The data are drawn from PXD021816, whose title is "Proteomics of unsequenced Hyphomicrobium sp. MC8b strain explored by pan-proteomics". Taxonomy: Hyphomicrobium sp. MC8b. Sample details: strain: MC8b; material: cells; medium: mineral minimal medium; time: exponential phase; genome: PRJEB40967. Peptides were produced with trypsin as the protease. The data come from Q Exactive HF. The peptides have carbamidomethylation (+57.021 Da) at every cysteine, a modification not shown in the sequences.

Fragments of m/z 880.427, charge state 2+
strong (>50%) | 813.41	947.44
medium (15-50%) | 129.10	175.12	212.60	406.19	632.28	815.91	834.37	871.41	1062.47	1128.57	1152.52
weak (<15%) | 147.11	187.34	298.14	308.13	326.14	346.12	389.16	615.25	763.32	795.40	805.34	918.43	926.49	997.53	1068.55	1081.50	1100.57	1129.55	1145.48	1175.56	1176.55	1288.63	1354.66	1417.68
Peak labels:
y1: 175.12
internal PEA: 298.14
b3-NH3: 326.14
y3-NH3: 389.16
y3: 406.19
y5-NH3: 615.25
y5: 632.28
y6: 763.32
b7-H2O: 795.40
b7: 813.41
y14^2+: 815.91
prec-H2O^2+: 871.41
b8: 926.49
y8: 947.44
b9: 997.53
y9: 1062.47
a10: 1100.57
b10: 1128.57
y10: 1175.56
y11: 1288.63
b12: 1354.66
y12: 1417.68
Sequence: EGREIIDLAMPEACR (99%)
Elemental formula: C72H122N22O25S2
Calculated mass: 1758.8393 Da
Bonds covered: 11 of 14
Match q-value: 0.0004
Protein match: Bifunctional protein PutA (SAMN04488557_0955, A0A1I7N0Q7)
Measured neutral mass: 1758.839 Da